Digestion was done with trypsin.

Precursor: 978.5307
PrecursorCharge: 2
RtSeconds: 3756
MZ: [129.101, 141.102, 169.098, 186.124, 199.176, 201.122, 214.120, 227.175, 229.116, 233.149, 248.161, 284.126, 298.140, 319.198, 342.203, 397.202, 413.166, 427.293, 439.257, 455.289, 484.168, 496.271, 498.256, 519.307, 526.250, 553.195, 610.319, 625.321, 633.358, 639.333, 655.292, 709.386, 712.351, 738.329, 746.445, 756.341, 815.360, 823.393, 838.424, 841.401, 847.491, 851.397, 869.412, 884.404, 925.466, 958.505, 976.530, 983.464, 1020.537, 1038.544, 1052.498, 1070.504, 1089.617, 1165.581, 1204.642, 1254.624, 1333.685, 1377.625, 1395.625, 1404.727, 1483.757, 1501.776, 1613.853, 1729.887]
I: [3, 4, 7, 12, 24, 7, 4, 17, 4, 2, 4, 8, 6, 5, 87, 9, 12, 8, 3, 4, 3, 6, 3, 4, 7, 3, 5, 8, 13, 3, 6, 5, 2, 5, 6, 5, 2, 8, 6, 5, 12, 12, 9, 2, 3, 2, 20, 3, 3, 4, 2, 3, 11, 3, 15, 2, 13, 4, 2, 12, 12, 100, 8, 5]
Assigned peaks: 248.161 -> y_2 +TK, 319.198 -> y_3 +A, 633.358 -> y_6 +NSL, 746.445 -> y_7 +I, 847.491 -> y_8 +T, 976.530 -> y_9 +E, 1089.617 -> y_10 +I, 1204.642 -> y_11 +D, 1333.685 -> y_12 +E, 1404.727 -> y_13 +A, 1501.776 -> y_14 +P, 1729.887 -> y_16 +DL, 227.175 -> b_2 +II, 342.203 -> b_3 +D, 455.289 -> b_4 +L, 129.101 -> y_1-H2O, 1483.757 -> y_14-H2O, 427.293 -> a_4, 141.102 -> PA-CO internal, 169.098 -> PA internal, 201.122 -> SL internal, 298.140 -> PAE internal, 413.166 -> PAED internal, 439.257 -> IDLP internal, 526.250 -> PAEDI internal, 655.292 -> PAEDIE internal
Candidates: {"IIDLPAEDIETINSLATK": "high"}
Modified residues: none | Calculated monoisotopic mass: 1955.0463 Da | Cleavages seen: 13 of 17 | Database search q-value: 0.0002 | Order taken from the database: N13-L15, T17-K18